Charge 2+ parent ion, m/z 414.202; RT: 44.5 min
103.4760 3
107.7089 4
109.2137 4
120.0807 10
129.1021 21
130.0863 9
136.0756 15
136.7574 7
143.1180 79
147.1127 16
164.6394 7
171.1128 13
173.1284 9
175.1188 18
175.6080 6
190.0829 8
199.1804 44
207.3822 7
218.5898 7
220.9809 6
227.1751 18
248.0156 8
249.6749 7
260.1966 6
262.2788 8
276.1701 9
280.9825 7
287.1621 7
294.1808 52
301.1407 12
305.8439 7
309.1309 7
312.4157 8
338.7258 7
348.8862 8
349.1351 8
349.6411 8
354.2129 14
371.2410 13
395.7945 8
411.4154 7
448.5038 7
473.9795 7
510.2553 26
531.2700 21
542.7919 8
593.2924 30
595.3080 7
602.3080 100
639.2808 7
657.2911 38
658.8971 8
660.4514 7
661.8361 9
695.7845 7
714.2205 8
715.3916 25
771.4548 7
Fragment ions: 147.11: y1, 294.18: y2, 510.26: y4, 657.29: y5, 171.11: b2, 129.10: y1-H2O, 130.09: y1-NH3, 276.17: y2-H2O, 593.29: y5-CH4SO, 639.28: y5-H2O, 143.12: a2, 120.08: Imm-F
Match: GLM[Oxidation]TDFK (firm)
Modified residues: oxidation on M3
Elemental formula: C36H58N8O12S
Bonds covered: 4 of 6
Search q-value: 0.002

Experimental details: Sampled organism(s): Chlamydomonas reinhardtii. The sample: material: soluble secretome of mating gametes; extract: SDS-PAGE gel slice, tryptic digest. Proteolysis was carried out with trypsin. Which instrument? Orbitrap Fusion.